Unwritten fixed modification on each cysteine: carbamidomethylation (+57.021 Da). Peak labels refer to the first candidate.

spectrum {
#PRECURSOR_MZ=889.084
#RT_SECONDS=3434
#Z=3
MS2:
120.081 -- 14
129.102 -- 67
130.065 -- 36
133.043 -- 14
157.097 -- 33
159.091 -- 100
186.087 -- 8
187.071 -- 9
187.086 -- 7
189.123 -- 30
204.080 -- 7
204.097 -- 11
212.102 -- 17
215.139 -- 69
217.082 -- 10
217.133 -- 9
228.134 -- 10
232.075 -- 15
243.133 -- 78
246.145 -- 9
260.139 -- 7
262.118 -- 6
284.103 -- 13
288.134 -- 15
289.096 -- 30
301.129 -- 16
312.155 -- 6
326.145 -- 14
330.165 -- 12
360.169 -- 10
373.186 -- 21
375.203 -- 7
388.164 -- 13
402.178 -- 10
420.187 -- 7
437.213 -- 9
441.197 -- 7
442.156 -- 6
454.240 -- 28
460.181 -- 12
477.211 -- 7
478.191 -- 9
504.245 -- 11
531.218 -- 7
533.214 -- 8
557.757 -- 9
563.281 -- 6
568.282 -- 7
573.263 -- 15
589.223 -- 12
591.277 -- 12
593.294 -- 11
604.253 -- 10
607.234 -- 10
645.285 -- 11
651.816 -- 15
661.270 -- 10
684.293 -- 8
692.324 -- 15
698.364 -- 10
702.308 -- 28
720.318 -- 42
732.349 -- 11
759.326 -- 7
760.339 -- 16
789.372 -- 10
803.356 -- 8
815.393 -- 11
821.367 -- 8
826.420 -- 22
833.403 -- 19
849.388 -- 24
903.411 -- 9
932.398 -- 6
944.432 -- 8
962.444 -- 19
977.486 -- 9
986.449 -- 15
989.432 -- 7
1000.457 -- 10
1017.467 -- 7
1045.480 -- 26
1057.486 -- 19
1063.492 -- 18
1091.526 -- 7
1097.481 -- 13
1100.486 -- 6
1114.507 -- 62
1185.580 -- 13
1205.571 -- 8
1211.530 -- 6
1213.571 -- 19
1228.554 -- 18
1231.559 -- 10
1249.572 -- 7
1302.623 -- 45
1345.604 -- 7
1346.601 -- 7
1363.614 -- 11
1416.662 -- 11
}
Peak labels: 189.123 -> y2; 246.145 -> y3; 477.211 -> y5; 849.388 -> y8; 977.486 -> y9; 1091.526 -> y10; 1205.571 -> y11; 1302.623 -> y12; 651.816 -> y12++; 1416.662 -> y13; 243.133 -> b2; 330.165 -> b3; 720.318 -> b7; 833.403 -> b8; 962.444 -> b9; 1063.492 -> b10; 1249.572 -> b11; 1363.614 -> b12; 228.134 -> y3-H2O; 312.155 -> b3-H2O; 441.197 -> b4-H2O; 702.308 -> b7-H2O; 815.393 -> b8-H2O; 944.432 -> b9-H2O; 1045.480 -> b10-H2O; 1231.559 -> b11-H2O; 1345.604 -> b12-H2O; 215.139 -> a2; 692.324 -> a7; 129.102 -> internal GV-CO; 157.097 -> internal GV; 187.071 -> internal EG; 204.080 -> internal CA-CO; 212.102 -> internal NP; 217.082 -> internal ES; 232.075 -> internal CA; 260.139 -> internal TW-CO; 262.118 -> internal GGF; 288.134 -> internal TW; 289.096 -> internal QC; 301.129 -> internal WN; 326.145 -> internal NPN; 373.186 -> internal PFQ; 375.203 -> internal GGFI; 388.164 -> internal CAGV; 402.178 -> internal TWN; 454.240 -> internal PNNK; 531.218 -> internal ETWN; 533.214 -> internal PFQC; 604.253 -> internal PFQCA; 698.364 -> internal PNNKPF; 120.081 -> immonium F; 133.043 -> immonium C(cam); 159.091 -> immonium W; 1346.601 -> b12-H2O M+1
Peptide: IESEGGFIETWNPNNKPFQCAGVA [0.99]
Calculated mass: 2664.2279 Da | Matched intensity: 66% | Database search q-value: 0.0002 | Precursor neutral mass: 2664.230 Da

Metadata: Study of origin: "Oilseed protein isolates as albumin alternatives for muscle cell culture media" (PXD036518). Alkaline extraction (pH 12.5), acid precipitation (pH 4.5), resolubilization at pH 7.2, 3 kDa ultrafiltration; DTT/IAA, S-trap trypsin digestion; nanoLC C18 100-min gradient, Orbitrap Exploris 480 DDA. Experimental condition: organism: Glycine max; material: soybean protein isolate; extract: alkaline extraction, acid precipitation, soluble at pH 7.2, ultrafiltration 3 kDa. Peptides were generated by digestion with trypsin. Data were collected with HCD fragmentation on Orbitrap Exploris 480.